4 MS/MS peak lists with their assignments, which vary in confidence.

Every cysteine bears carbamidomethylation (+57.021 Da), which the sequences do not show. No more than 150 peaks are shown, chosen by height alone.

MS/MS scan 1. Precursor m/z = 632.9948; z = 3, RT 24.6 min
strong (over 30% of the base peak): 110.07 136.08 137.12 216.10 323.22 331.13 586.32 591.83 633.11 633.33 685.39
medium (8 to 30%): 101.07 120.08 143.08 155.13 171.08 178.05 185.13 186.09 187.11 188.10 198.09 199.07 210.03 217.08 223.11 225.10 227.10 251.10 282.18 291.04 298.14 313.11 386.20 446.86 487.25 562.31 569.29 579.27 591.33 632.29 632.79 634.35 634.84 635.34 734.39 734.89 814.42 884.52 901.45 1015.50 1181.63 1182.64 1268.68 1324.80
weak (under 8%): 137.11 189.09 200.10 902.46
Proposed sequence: NTDVAQSPEAPK[Label:13C(6)15N(2)]QEAPAK[Label:13C(6)15N(2)]
Reliability: probable
Assignments: 155.13 (y1); 323.22 (y3); 884.52 (y8); 1181.63 (y11); 591.33 (y11(2+)); 1268.68 (y12); 634.84 (y12(2+)); 734.39 (y14(2+)); 216.10 (b2); 331.13 (b3); 137.12 (y1-H2O); 198.09 (b2-H2O); 199.07 (b2-NH3); 313.11 (b3-H2O); 188.10 (a2); 298.14 (internal PEA); 562.31 (internal PK[Label:13C(6)15N(2)]QEA); 101.07 (imm Q); 591.83 (y11(2+) isotope); 635.34 (y12(2+) isotope); 1182.64 (y11 isotope)

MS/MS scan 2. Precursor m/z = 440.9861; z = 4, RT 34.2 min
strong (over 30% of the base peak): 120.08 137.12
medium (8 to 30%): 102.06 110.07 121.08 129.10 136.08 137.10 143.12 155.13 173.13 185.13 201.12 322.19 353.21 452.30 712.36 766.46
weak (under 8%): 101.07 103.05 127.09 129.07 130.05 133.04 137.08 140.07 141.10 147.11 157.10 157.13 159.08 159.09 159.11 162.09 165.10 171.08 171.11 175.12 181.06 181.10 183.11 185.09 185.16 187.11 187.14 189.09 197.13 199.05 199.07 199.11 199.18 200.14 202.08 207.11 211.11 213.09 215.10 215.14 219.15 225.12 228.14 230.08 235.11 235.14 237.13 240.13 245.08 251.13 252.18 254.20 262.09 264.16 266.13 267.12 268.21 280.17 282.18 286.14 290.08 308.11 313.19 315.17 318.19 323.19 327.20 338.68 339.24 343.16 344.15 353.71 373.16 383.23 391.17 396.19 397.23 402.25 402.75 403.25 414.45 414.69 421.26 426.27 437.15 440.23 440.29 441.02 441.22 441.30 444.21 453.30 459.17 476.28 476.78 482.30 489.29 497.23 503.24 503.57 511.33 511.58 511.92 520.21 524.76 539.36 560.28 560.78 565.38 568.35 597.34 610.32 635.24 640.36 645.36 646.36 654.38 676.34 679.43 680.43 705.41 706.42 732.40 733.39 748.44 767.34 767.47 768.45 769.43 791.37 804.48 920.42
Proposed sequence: NDTK[Label:13C(6)15N(2)]EDVFVHQTAIK[Label:13C(6)15N(2)]
Reliability: possible
Assignments: 155.13 (y1); 268.21 (y2); 339.24 (y3); 568.35 (y5); 705.41 (y6); 353.21 (y6(2+)); 804.48 (y7); 402.75 (y7(2+)); 476.28 (y8(2+)); 230.08 (b2); 137.12 (y1-H2O); 202.08 (a2); 344.15 (internal EDV); 101.07 (imm Q); 102.06 (imm E); 110.07 (imm H); 120.08 (imm F); 121.08 (imm F isotope); 353.71 (y6(2+) isotope); 403.25 (y7(2+) isotope); 476.78 (y8(2+) isotope); 706.42 (y6 isotope)

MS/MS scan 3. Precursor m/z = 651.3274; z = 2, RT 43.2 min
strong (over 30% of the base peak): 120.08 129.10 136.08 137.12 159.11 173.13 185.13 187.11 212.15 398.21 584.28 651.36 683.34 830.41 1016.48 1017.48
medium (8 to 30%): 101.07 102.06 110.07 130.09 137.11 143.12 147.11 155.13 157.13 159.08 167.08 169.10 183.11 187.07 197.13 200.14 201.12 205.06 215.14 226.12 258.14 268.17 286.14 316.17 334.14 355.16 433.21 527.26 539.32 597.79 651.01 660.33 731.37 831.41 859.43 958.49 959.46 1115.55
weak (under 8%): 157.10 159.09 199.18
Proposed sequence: VSVGEFVGEGEGK[Label:13C(6)15N(2)]
Reliability: confident
Assignments: 155.13 (y1); 212.15 (y2); 398.21 (y4); 527.26 (y5); 584.28 (y6); 683.34 (y7); 830.41 (y8); 959.46 (y9); 1016.48 (y10); 1115.55 (y11); 187.11 (b2); 137.12 (y1-H2O); 169.10 (b2-H2O); 268.17 (b3-H2O); 159.11 (a2); 129.10 (internal VG-CO); 157.10 (internal VG); 159.08 (internal GE-CO); 187.07 (internal GE); 286.14 (internal VGE); 334.14 (internal GEF); 433.21 (internal VGEF); 102.06 (imm E); 120.08 (imm F); 831.41 (y8 isotope); 1017.48 (y10 isotope)

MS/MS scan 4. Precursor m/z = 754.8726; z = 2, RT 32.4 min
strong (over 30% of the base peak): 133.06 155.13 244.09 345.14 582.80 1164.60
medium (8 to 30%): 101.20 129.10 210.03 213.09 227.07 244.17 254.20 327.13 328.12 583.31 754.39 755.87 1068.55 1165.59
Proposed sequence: DQTPDENDQVIVK[Label:13C(6)15N(2)]
Reliability: probable
Assignments: 155.13 (y1); 254.20 (y2); 1164.60 (y10); 582.80 (y10(2+)); 244.09 (b2); 345.14 (b3); 227.07 (b2-NH3); 327.13 (b3-H2O); 328.12 (b3-NH3); 213.09 (internal PD); 583.31 (y10(2+) isotope)

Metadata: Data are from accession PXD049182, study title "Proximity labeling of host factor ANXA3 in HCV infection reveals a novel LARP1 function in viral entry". The sample: organism: Homo sapiens; hepatitis C virus; strain: Huh7.5; material: cell lysate streptavidin pull-down; extract: biotinylated proteins, streptavidin enrichment, in-gel trypsin digest. Cleavage enzyme: trypsin. Spectra were recorded on Q Exactive using HCD fragmentation.